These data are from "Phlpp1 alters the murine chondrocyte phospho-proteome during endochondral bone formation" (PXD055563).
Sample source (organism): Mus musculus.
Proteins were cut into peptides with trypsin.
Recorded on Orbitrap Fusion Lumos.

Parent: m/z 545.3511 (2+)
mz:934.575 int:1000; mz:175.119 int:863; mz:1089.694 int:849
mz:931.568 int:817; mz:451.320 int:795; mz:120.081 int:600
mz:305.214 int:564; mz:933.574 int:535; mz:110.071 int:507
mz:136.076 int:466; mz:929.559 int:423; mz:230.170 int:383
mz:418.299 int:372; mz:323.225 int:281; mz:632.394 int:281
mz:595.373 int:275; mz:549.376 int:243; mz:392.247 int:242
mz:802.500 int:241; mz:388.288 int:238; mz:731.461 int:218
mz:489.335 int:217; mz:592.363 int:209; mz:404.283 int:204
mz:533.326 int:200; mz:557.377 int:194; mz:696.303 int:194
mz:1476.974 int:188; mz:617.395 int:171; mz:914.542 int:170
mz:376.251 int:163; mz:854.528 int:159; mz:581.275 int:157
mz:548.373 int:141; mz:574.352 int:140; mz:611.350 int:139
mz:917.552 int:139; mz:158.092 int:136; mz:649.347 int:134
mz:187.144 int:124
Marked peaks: 175.119: y1 +R; 557.377: y5; 418.299: b1 +(+304.21)-I; 533.326: b2 +D; 632.394: b3 +V; 731.461: b4 +V; 158.092: y1-NH3; 1089.694: prec; 305.214: cleaved tag
Possible sequences:
1. (+304.21)-IDVVLAR (prob. 45%)
2. (+304.21)-IDGVLIR (prob. 10%)
3. other (prob. 45%)
Another sequence also explains some of the peaks.